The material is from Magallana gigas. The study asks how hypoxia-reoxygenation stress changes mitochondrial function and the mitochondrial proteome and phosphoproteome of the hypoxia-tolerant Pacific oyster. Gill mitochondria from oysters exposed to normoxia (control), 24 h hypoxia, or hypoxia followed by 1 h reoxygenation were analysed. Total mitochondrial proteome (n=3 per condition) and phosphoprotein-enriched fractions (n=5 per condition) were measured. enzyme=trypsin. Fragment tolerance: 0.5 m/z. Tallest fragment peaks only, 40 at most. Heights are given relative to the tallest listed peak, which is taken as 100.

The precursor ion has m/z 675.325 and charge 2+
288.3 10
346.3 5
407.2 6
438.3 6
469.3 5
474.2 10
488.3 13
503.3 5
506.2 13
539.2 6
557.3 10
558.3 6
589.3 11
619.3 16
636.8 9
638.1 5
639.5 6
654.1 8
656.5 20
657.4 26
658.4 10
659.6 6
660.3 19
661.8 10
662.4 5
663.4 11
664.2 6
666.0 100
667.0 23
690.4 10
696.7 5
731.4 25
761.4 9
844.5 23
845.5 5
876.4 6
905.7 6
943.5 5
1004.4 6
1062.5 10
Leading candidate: DGYAVIAADGAGNR (very strong)
Modifications: none
Theoretical neutral mass: 1348.6371 Da
Matched intensity: 58%
Backbone bonds with an ion: 7 of 13
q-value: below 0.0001
Observed mass: 1348.635 Da
Stretches of unproven order: D1-A4, G10-A11, G12-R14
Peaks accounted for: y3 346.3; b4 407.2; y5 474.2; b5-18 488.3; b5 506.2; y6 589.3; b6 619.3; y7 660.3; a7 662.4; p-18^2+ 666.0; b7 690.4; y8 731.4; b8 761.4; y9 844.5; y9 isotope 845.5; b9 876.4; y10 943.5; b11 1004.4